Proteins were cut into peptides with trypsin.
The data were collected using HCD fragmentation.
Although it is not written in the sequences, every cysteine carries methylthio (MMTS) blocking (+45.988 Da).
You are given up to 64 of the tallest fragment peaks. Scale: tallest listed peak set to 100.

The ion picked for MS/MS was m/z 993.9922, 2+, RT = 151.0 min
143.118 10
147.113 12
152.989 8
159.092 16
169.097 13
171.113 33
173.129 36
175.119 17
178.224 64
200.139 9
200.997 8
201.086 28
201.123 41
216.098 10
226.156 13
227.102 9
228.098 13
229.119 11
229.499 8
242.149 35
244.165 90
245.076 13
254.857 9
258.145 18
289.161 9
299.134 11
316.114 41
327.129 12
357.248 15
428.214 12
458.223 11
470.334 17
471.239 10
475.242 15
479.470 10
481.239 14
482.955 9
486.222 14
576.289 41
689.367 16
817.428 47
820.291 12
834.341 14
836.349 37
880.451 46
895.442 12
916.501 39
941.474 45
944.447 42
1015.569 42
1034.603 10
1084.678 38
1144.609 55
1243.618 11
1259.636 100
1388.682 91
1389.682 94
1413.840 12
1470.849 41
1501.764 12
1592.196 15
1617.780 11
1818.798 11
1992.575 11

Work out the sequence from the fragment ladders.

For precursor m/z 993.9922 and charge 2+: neutral mass 1985.970 Da.

Reading from the C-terminal end, the y series starts at water plus a proton (19.018):
y1 175.119: +156.101 = R
y2 289.161: +114.042 = N
y3 475.242: +186.081 = W
y4 576.289: +101.047 = T
y5 689.367: +113.078 = L/I
y6 817.428: +128.061 = Q
y7 916.501: +99.073 = V
y8 1015.569: +99.068 = V
y9 1144.609: +129.040 = E
y10 1259.636: +115.027 = a mass that would fit D
y11 1388.682: +129.046 = E
y12 1501.764: +113.082 = L/I
Intact peptide (MH+) less the final y ion: 485.21 = an unassigned stretch

b series, read from the N-terminus, beginning at a proton (1.007):
b2 171.113: +170.106 = tentatively A + V, or G + L/I, order unknown
b3 242.149: +71.036 = A
b5 486.222: +244.073 = tentatively D + E, or M(+15.99) + P, order unknown

Putting the steps together: <170.106>A<244.073>LE<115.027>EVVQLTWNR. This is not a full sequence. L stands for leucine or isoleucine, which have the same mass.

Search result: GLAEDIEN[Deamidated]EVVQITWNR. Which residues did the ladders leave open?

The gap of 170.106 is GL, calculated 170.106.
The gap of 244.073 is ED, calculated 244.070.
The gap of 115.027 is N[Deamidated], calculated 115.027.
Total: 1985.969 Da calculated, 1985.970 Da from the precursor.

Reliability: 99%
Annotated peaks: 1259.64 -> y(10) | 1389.68 -> y(11) iso1 | 1388.68 -> y(11) | 1144.61 -> y(9) | 817.43 -> y(6) | 1015.57 -> y(8) | 576.29 -> y(4) | 316.11 -> internal-AED | 916.50 -> y(7) | 242.15 -> b(3) | 171.11 -> b(2) | 175.12 -> y(1) | 689.37 -> y(5) | 159.09 -> immonium W | 475.24 -> y(3) | 486.22 -> b(5) | 1501.76 -> y(12) | 458.22 -> a(5) | 143.12 -> a(2) | 289.16 -> y(2)